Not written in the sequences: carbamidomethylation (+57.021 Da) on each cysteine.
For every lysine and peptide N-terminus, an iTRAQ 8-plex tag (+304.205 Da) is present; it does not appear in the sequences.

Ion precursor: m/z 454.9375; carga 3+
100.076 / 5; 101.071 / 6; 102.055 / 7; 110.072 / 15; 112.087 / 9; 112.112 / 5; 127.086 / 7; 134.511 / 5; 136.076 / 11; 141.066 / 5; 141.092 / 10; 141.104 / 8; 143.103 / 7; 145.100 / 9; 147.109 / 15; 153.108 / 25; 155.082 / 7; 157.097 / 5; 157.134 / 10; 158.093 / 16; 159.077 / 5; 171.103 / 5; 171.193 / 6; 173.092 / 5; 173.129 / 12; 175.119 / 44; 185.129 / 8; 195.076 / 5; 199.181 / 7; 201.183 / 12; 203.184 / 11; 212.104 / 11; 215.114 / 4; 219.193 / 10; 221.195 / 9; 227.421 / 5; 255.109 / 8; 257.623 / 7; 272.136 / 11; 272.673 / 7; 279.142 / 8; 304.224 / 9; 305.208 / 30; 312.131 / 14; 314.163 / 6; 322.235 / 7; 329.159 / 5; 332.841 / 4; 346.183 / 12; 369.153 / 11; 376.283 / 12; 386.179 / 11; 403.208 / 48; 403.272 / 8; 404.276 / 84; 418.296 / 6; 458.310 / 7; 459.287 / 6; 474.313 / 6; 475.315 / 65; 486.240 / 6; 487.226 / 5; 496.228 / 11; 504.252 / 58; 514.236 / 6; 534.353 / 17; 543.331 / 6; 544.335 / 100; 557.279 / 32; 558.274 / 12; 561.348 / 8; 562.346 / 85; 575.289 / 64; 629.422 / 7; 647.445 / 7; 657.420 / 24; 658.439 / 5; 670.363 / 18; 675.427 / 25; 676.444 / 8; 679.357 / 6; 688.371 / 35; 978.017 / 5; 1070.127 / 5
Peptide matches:
#1 VASILATGGNR | confident
Calculated mass: 1361.7934 Da
Error: -2.0 ppm
Share of listed intensity explained: 65%
Backbone bonds with an ion: 9 of 10
Measured neutral mass: 1361.791 Da
Annotated peaks: y1 = 175.119, y3 = 346.183, y4 = 403.208, y5 = 504.252, y6 = 575.289, y7 = 688.371, b1 = 404.276, b2 = 475.315, b3 = 562.346, b4 = 675.427, y1-NH3 = 158.093, y2-NH3 = 272.136, y3-NH3 = 329.159, y4-NH3 = 386.179, y5-H2O = 486.240, y5-NH3 = 487.226, y6-H2O = 557.279, y6-H2O 2+ = 279.142, y7-H2O = 670.363, b3-H2O = 544.335, b4-H2O = 657.420, a1 = 376.283, a3 = 534.353, AS-H2O internal = 141.066, AT-H2O internal = 155.082, LA-CO internal = 157.134, AS internal = 159.077, AT internal = 173.092, LA internal = 185.129, imm(R-NH3) = 112.087

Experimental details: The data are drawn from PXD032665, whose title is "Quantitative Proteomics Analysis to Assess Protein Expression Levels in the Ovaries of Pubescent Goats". The sample under study is from Capra hircus. Sample conditions: strain: Anhui white goat; material: ovary; itraq mix: prepubertal and pubertal ovaries. Enzyme: trypsin. Acquired on Q Exactive HF.